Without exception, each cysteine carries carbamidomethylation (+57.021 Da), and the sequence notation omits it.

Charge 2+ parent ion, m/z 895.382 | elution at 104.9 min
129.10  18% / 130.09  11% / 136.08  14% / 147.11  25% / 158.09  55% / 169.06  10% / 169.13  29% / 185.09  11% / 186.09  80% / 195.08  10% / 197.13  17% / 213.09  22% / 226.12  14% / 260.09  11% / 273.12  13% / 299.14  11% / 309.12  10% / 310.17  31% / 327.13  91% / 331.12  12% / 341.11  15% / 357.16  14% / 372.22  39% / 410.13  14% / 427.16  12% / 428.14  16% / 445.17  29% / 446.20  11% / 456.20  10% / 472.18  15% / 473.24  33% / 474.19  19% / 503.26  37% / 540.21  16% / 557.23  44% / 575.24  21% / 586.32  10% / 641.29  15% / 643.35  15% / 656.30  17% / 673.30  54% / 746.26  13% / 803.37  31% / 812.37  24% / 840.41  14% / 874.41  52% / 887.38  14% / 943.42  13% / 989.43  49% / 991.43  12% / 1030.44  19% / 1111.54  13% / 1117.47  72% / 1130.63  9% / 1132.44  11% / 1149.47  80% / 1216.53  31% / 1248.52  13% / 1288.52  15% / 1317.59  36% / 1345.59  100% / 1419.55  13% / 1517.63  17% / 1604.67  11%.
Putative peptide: NASGDPVCN[Deamidated]ACGLYYK (99%)
Mods: deamidation on N9 | Theoretical neutral mass: 1788.7447 Da | Explained intensity: 58% | Observed mass: 1788.749 Da | Order not shown by the fragments: N1-A2, G4-D5
Peak identities: 1345.59 = y11, 1149.47 = y9, 186.09 = b2, 158.09 = a2, 673.30 = y11++, 874.41 = y7, 989.43 = y8, 473.24 = y3, 803.37 = y6, 310.17 = y2, 445.17 = b5, 169.13 = int(PV-CO), 147.11 = y1, 213.09 = int(DP), 575.24 = y9++, 129.10 = y1-H2O, 1517.63 = y13, 197.13 = int(PV), 428.14 = b5-NH3, 641.29 = b7, 643.35 = y5, 357.16 = int(PVC), 136.08 = imm. Y, 273.12 = b3, 1248.52 = y10, 427.16 = b5-H2O, 331.12 = int(ASGD), 130.09 = y1-NH3, 185.09 = int(DP-CO), 260.09 = int(SGD), 1132.44 = y9-NH3, 1604.67 = y14, 169.06 = b2-NH3, 586.32 = y4

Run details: The sample derives from Homo sapiens. Sample conditions: strain: K562; treatment: none (nuclear proteome); extract: nuclear extract, FASP digest; method: label-free, SAX fractionation; fraction: SAX pH 8. The digestion used trypsin. Fragmentation technique: HCD.